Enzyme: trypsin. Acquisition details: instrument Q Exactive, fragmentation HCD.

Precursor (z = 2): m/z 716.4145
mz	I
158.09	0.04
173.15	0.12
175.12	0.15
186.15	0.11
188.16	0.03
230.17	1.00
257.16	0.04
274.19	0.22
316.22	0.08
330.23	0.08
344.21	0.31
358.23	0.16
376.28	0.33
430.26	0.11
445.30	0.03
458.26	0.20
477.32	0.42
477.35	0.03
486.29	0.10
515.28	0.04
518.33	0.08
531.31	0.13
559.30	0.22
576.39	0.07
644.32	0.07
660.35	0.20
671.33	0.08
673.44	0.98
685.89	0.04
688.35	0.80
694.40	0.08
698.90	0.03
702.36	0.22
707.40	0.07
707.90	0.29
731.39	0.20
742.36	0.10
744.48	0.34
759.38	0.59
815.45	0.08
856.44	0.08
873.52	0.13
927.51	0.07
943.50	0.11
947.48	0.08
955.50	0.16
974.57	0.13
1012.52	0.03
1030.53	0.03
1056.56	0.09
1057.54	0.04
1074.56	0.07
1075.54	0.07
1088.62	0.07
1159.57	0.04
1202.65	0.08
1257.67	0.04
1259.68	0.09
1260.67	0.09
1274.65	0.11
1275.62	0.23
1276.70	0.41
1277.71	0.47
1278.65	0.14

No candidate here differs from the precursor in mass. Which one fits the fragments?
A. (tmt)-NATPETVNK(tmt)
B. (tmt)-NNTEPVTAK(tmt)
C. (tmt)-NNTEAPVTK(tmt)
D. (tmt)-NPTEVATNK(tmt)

Final answer: C, (tmt)-NNTEAPVTK(tmt).

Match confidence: 0.99
Annotated peaks: y1 (376.28), y2 (477.32), y3 (576.39), y4 (673.44), y5 (744.48), y6 (873.52), y7 (974.57), y8 (1088.62), b1 (344.21), b2 (458.26), b3 (559.30), b4 (688.35), b5 (759.38), b6 (856.44), b7 (955.50), b8 (1056.56), b4-NH3 (671.33), b5-NH3 (742.36), a1 (316.22), a2 (430.26), a3 (531.31), a4 (660.35), a5 (731.39), a7 (927.51), prec-H2O++ (707.40), prec-NH3++ (707.90), cleaved tag (230.17)